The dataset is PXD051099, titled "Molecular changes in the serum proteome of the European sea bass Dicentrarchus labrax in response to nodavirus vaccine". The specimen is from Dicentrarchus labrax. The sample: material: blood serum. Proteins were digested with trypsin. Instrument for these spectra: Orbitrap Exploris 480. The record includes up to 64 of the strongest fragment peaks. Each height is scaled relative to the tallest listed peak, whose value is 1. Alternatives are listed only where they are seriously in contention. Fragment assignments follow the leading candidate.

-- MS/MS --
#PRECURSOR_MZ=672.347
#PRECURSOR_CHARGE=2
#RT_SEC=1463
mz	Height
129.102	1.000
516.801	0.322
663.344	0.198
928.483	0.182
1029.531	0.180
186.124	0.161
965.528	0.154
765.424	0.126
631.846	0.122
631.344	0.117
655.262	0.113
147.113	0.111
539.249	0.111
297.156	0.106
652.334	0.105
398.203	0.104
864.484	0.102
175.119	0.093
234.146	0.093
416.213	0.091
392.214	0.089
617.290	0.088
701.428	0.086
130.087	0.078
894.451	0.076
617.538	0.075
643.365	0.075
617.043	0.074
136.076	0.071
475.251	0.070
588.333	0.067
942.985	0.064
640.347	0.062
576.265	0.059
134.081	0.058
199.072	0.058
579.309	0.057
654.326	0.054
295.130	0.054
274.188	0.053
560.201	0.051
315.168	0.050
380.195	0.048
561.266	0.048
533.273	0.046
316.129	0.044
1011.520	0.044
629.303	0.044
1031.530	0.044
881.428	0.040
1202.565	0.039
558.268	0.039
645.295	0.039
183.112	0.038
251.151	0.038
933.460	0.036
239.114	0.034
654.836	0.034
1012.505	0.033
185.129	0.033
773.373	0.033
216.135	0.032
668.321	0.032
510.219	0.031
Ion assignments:
ion	m/z
y1-H2O	129.10
prec-H2O 2+	663.34
y8	928.48
y9	1029.53
y9-CH4SO	965.53
y7	765.42
y1	147.11
y5	539.25
b3-H2O	297.16
y6	652.33
b4-H2O	398.20
y8-CH4SO	864.48
y2	234.15
b4	416.21
y4	392.21
y1-NH3	130.09
Y immonium	136.08
y5-CH4SO	475.25
y6-CH4SO	588.33
prec-CH4SO 2+	640.35
y10 2+	579.31
b3	315.17
b5-H2O	561.27
y9-H2O	1011.52
y9-NH3	1012.51
y2-H2O	216.14
Likeliest peptide: EGKTYLIM[+15.9949]GTSK, 99%
Bonds covered: 9 of 11
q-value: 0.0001
Source protein: Complement C3 (LOC127354389, A0A8C4HN87)
Taxon: Dicentrarchus labrax
Observed mass: 1342.679 Da
Residues whose order the peaks leave open: E1-G2, G9-T10